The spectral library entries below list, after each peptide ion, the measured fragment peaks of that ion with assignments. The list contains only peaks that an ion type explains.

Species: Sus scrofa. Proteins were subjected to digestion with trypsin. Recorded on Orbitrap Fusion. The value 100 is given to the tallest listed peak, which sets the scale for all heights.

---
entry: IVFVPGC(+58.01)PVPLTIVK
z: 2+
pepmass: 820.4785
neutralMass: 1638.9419
data:
  147.113: 2  # y1+
  185.164: 10  # a2+
  213.159: 21  # b2+
  219.148: 10  # internal-VF-CO
  247.142: 3  # internal-VF
  316.096: 7  # internal-PGC(+58.01)
  360.228: 44  # b3+
  431.302: 7  # a4+
  459.295: 4  # b4+
  512.217: 4  # internal-PGC(+58.01)PV
  591.334: 17  # y11++
  640.861: 4  # y12++
  670.450: 17  # y6+
  866.571: 13  # y8+
  1027.585: 3  # y9+
  1084.610: 6  # y10+
  1181.659: 100  # y11+
  1427.791: 4  # y13+
Estimated confidence: confident, 99%

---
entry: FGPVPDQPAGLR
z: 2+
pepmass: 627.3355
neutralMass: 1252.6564
data:
  120.080: 6  # F immonium
  155.081: 1  # internal-GP
  169.133: 25  # internal-PV-CO
  175.118: 5  # y1+
  197.128: 6  # internal-PV
  226.119: 2  # internal-QP
  242.150: 4  # internal-AGL
  254.150: 2  # internal-GPV
  302.149: 8  # b3+
  373.223: 23  # a4+
  401.217: 7  # b4+
  427.229: 22  # y8++
  513.314: 4  # y5+
  525.289: 3  # y10++
  641.373: 16  # y6+
  756.391: 5  # y7+
  853.450: 100  # y8+
  952.524: 4  # y9+
Estimated confidence: confident, 99%

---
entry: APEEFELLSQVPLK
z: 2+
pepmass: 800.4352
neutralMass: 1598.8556
data:
  141.102: 13  # a2+
  147.112: 17  # y1+
  169.097: 9  # b2+
  183.149: 7  # internal-PL-CO
  199.108: 5  # internal-PE-CO
  201.123: 11  # internal-LS
  211.144: 6  # internal-PL
  227.103: 20  # internal-PE
  243.135: 4  # internal-EL
  259.091: 4  # internal-EE
  260.197: 8  # y2+
  280.129: 7  # b3-H2O+
  298.140: 13  # b3+
  339.242: 5  # y3-H2O+
  356.146: 25  # internal-PEE
  357.250: 100  # y3+
  427.183: 22  # b4+
  456.321: 12  # y4+
  503.217: 8  # internal-PEEF
  546.259: 10  # a5+
  574.253: 11  # b5+
  584.380: 5  # y5+
  632.254: 11  # internal-PEEFE
  671.409: 57  # y6+
  703.291: 13  # b6+
  745.339: 15  # internal-PEEFEL
  764.919: 15  # y13++
  765.419: 22  # y13++ isotope
  784.495: 37  # y7+
  788.382: 9  # a7+
  816.377: 14  # b7+
  897.578: 31  # y8+
  901.462: 6  # a8+
  929.462: 11  # b8+
  1026.619: 33  # y9+
  1027.621: 35  # y9+ isotope
  1173.681: 36  # y10+
  1243.611: 5  # b11+
  1302.730: 19  # y11+
  1431.764: 15  # y12+
Estimated confidence: confident, 99%

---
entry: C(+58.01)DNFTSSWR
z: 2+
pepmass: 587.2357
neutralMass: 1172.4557
data:
  120.081: 32  # F immonium
  134.027: 21  # a1+
  159.092: 16  # W immonium
  175.119: 18  # y1+
  249.056: 10  # a2+
  277.049: 32  # b2+
  361.199: 9  # y2+
  373.081: 10  # b3-H2O+
  391.091: 20  # b3+
  440.208: 10  # y7-H2O++
  535.263: 67  # y4+
  636.311: 100  # y5+
  783.377: 35  # y6+
  880.393: 24  # y7-NH3+
Estimated confidence: confident, 99%

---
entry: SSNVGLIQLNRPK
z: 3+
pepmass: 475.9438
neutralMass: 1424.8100
data:
  129.102: 22  # y1-H2O+
  130.086: 9  # y1-NH3+
  147.076: 45  # a2+
  147.113: 11  # y1+
  175.071: 30  # b2+
  186.123: 41  # internal-NV-CO
  202.082: 12  # internal-SN
  214.118: 23  # internal-NV
  242.150: 12  # internal-IQ
  244.165: 19  # y2+
  270.181: 8  # internal-VGL
  271.141: 15  # internal-NVG
  289.114: 11  # b3+
  369.719: 13  # y6-NH3++
  378.230: 12  # y6++
  384.227: 13  # internal-NVGL
  400.268: 7  # y3+
  434.773: 29  # y7++
  491.314: 12  # y8++
  512.292: 10  # internal-QLNR
  514.310: 45  # y4+
  519.826: 100  # y9++
  541.262: 8  # b6-NH3+
  558.287: 7  # b6+
  569.360: 39  # y10++
  610.364: 8  # y5-NH3+
  617.868: 16  # y11-NH3++
  626.381: 58  # y11++
  627.392: 89  # y5+
  661.384: 15  # y12-NH3++
  669.897: 23  # y12++
  738.427: 31  # y6-NH3+
  755.453: 98  # y6+
  868.537: 54  # y7+
  981.619: 12  # y8+
  1038.644: 44  # y9+
Estimated confidence: confident, 99%